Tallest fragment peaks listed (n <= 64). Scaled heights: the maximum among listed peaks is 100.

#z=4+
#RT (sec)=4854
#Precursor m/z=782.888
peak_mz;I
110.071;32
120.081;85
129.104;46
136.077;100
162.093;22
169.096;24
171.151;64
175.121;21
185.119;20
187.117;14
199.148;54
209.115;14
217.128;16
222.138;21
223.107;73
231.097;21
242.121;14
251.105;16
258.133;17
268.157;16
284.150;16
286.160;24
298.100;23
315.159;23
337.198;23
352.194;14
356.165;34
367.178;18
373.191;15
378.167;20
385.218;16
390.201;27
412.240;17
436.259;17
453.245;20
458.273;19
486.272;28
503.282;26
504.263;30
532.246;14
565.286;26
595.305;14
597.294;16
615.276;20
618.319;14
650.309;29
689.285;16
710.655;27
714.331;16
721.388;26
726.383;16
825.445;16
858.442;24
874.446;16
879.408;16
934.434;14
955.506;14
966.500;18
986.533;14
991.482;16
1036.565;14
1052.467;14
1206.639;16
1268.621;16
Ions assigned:
390.201,y3
503.282,y4
721.388,y6
1268.621,y11
199.148,b2
129.104,y1-H2O
352.194,y6-H2O^2
171.151,a2
110.071,imm(H)
120.081,imm(F)
136.077,imm(Y)
Peptide: VVSYFGQELQEHAFPKDTSPFAFLNEK (0.60) / something else (0.40)

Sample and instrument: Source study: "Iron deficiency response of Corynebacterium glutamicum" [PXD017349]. organism=Corynebacterium glutamicum ATCC 13032. Sample details: strain: ATCC 13032; genotype: wild type; material: cells; medium: glucose minimal medium; time: late exponential phase; treatment: regular iron; dose: 36 µM iron. Protease: trypsin. Recorded on TripleTOF 6600.